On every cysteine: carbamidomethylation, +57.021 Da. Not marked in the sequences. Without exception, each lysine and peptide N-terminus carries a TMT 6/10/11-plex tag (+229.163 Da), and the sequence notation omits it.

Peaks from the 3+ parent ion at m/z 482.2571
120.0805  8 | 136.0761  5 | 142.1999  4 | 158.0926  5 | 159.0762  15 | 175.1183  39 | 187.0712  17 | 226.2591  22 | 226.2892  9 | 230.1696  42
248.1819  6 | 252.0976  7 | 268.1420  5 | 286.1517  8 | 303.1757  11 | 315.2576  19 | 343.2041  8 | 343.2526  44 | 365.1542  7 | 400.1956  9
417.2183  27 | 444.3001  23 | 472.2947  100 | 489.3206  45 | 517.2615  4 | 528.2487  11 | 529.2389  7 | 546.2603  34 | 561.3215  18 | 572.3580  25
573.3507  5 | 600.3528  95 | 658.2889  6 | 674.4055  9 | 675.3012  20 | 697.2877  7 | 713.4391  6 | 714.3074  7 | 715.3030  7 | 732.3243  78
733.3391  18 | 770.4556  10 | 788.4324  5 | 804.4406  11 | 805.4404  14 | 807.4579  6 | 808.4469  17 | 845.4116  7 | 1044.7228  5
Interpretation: LEQLGEENQR
Certainty: confident, 99%
Could also be: none close
Modified residues: only the fixed ones
Chemical formula: C57[13C]4H102N17[15N]O22
Theoretical neutral mass: 1443.7521 Da
Error: -1.8 ppm
Matched intensity: 73%
Protein: Disks large homolog 5 (DLG5, Q8TDM6)
Position in protein: 338-347
Protein's organism: Homo sapiens
Order taken from the database: none
Ions assigned: 472.2947 b2, 600.3528 b3, 732.3243 y6, 343.2526 b1, 230.1696 intact tag, 175.1183 y1, 546.2603 y4, 417.2183 y3, 572.3580 a3, 444.3001 a2, 675.3012 y5, 315.2576 a1, 187.0712 int(GE), 159.0762 int(GE-CO), 528.2487 y4-H2O, 303.1757 y2, 770.4556 b5, 400.1956 y3-NH3, 286.1517 y2-NH3, 715.3030 y6-NH3, 529.2389 y4-NH3, 845.4116 y7, 714.3074 y6-H2O, 713.4391 b4, 158.0926 y1-NH3

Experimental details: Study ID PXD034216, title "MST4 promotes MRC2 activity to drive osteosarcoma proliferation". This one is from Homo sapiens. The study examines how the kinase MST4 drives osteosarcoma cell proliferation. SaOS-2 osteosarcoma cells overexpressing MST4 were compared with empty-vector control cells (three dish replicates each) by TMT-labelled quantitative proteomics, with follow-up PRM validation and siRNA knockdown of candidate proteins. Recorded for this sample: strain: SaOS-2; material: osteosarcoma cells; tmt mix: MST4 overexpression and empty vector control, three replicates each. Digestion of the proteins employed trypsin. The fragmentation method was HCD, and the measurements were made on Orbitrap Fusion.